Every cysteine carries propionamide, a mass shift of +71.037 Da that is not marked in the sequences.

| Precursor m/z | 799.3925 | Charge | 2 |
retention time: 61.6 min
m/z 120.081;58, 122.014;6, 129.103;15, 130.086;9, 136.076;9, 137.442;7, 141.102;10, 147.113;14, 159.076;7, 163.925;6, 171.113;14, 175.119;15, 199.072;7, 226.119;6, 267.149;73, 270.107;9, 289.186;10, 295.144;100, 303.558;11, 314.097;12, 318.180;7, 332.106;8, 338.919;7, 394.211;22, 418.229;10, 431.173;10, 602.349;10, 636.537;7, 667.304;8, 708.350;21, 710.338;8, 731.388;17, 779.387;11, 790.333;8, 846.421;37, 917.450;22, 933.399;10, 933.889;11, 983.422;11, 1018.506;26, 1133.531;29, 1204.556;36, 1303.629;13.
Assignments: 120.081 imm(F), 129.103 y1-H2O+, 130.086 y1-NH3+, 147.113 y1+, 171.113 internal-VA, 267.149 a2+, 289.186 y3+, 295.144 b2+, 318.180 internal-FVA, 394.211 b3+, 418.229 y4+, 602.349 y6+, 731.388 y7+, 846.421 y8+, 917.450 y9+, 1018.506 y10+, 1133.531 y11+, 1204.556 y12+, 1303.629 y13+
Candidate sequences:
1. FFVADTAS[Formyl]EALEAAK (prob. 90%)
Modified residues: formylation on S8
Monoisotopic mass: 1596.7672 Da
Precursor error: +2.1 ppm
Bonds covered: 11 of 14
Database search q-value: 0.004
Source protein: Succinate-CoA ligase subunit beta (LOC283398, A5D9G3)
Location: 59-73
Organism: Bos taurus
Observed mass: 1596.770 Da

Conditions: Origin (species): Bos taurus. Sample conditions: strain: German Holstein; material: kidney cortex and medulla; medium: total mixed ration, 15% crude protein. Proteolysis: trypsin. Recorded on Q Exactive HF.